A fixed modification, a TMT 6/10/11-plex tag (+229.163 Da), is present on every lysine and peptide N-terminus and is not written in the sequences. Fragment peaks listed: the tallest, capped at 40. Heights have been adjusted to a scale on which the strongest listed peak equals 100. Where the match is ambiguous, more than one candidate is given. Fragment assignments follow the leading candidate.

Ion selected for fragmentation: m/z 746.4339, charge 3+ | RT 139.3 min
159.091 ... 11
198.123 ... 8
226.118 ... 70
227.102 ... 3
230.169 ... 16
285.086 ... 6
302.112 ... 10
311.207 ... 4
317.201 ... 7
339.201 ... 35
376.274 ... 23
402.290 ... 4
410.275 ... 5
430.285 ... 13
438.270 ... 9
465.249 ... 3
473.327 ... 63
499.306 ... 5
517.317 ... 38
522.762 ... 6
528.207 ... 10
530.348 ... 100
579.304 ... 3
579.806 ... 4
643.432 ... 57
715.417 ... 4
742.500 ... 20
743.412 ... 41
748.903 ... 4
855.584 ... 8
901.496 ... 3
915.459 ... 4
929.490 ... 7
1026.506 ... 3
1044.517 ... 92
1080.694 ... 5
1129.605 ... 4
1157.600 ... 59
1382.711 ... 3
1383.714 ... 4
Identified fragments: 159.09 is immonium W, 198.12 is int(PQ-CO), 226.12 is int(PQ), 227.10 is int(PE), 230.17 is tag ion, 302.11 is int(WD), 317.20 is b1, 339.20 is int(LPQ), 376.27 is y1, 402.29 is a2, 430.29 is b2, 438.27 is int(PQLV), 473.33 is y2, 499.31 is b3-H2O, 517.32 is b3, 528.21 is int(PEWD), 530.35 is y3, 643.43 is y4, 715.42 is a5, 742.50 is y5, 743.41 is b5, 855.58 is y6, 901.50 is a6, 929.49 is b6, 1026.51 is b7-H2O, 1044.52 is b7, 1080.69 is y8, 1129.61 is a8, 1157.60 is b8, 1382.71 is b10, 1383.71 is b10 13C
Candidates, best first:
#1 SISPEWDLPQLVLGPK - secure, 99%
Formula: C99[13C]8H171N21[15N]2O28 | Mass error: -3.3 ppm | Matched intensity: 95% | Precursor neutral mass: 2236.280 Da | Order taken from the database: P4-E5, P9-Q10

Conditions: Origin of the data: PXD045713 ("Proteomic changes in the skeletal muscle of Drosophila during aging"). The analysed material came from Drosophila melanogaster. The proteins underwent trypsin digestion. MS/MS on Orbitrap Fusion, fragmentation by HCD.